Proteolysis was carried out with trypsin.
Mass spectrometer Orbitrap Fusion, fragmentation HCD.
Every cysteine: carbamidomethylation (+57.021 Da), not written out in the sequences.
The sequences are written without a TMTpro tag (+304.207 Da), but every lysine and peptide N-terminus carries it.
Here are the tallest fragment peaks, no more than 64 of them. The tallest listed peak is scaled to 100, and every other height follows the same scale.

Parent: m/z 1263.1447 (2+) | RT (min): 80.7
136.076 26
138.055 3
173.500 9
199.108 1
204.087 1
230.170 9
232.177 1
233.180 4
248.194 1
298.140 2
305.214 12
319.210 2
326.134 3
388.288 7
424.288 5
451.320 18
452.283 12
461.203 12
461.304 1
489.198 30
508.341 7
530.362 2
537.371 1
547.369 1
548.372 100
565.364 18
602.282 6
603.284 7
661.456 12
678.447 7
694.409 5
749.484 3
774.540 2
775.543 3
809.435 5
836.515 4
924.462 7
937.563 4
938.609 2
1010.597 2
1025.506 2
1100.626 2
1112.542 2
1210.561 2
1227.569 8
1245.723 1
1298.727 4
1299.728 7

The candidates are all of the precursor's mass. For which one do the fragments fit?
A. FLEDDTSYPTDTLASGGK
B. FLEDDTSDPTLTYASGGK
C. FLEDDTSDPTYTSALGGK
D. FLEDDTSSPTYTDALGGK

Answer: C

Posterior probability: 0.99
Matched peaks:
Y immonium	136.076
whole tag	305.214
a1	424.288
y1	451.320
b1	452.283
y2	508.341
a2	537.371
b2	565.364
y4	678.447
b3	694.409
y5	749.484
b4	809.435
y6	836.515
b5	924.462
y7	937.563
b6	1025.506
y8	1100.626
b7	1112.542
b8	1227.569
y10	1298.727
y10 isotope	1299.728